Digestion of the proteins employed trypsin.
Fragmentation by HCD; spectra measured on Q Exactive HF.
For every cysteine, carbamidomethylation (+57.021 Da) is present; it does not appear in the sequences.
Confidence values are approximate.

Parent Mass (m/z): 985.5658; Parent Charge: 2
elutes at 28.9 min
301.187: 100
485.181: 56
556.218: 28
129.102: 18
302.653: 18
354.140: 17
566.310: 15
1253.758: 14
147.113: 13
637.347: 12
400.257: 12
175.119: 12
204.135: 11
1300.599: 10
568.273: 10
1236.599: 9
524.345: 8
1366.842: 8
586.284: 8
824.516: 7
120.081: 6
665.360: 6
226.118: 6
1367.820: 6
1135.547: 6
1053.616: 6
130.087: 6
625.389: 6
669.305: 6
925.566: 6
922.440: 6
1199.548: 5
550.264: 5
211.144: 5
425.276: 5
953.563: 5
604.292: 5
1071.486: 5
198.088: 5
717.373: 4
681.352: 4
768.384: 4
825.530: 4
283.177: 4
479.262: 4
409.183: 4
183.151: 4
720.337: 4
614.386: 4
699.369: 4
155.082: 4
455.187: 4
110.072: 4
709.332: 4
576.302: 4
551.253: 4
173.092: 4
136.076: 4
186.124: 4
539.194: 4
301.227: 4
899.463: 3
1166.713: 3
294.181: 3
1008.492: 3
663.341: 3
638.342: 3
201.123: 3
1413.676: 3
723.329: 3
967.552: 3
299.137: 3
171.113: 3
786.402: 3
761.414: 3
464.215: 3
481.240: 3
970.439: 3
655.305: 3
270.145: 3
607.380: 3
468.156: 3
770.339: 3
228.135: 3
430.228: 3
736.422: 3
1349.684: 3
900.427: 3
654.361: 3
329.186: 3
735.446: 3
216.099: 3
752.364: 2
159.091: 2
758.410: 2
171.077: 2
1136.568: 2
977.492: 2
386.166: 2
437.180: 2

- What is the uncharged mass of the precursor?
  1969.117 Da, i.e. (m/z − 1.00728) × 2.

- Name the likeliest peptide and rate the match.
  1. GSATSSLISLQTPITLVPGK (high)

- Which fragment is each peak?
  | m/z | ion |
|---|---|
| 129.102 | y1-H2O |
| 130.087 | y1-NH3 |
| 147.113 | y1 |
| 186.124 | y2-H2O |
| 198.088 | b3-H2O |
| 204.135 | y2 |
| 216.099 | b3 |
| 283.177 | y3-H2O |
| 299.137 | b4-H2O |
| 301.187 | y3 |
| 386.166 | b5-H2O |
| 400.257 | y4 |
| 425.276 | internal PITL |
| 430.228 | internal SLQT |
| 524.345 | internal PITLV |
| 576.302 | a7 |
| 586.284 | b7-H2O |
| 604.292 | b7 |
| 614.386 | y6 |
| 699.369 | b8-H2O |
| 717.373 | b8 |
| 786.402 | b9-H2O |
| 824.516 | y8 |
| 925.566 | y9 |
| 1053.616 | y10 |
| 1166.713 | y11 |
| 1253.758 | y12 |
| 1366.842 | y13 |

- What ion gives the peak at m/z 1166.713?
  That's y11 at m/z 1166.713, in other words the last 11 residues (LQTPITLVPGK), charge 1+.

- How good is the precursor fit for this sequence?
  Using the theoretical m/z of 985.5621, one obtains an error of +3.8 ppm.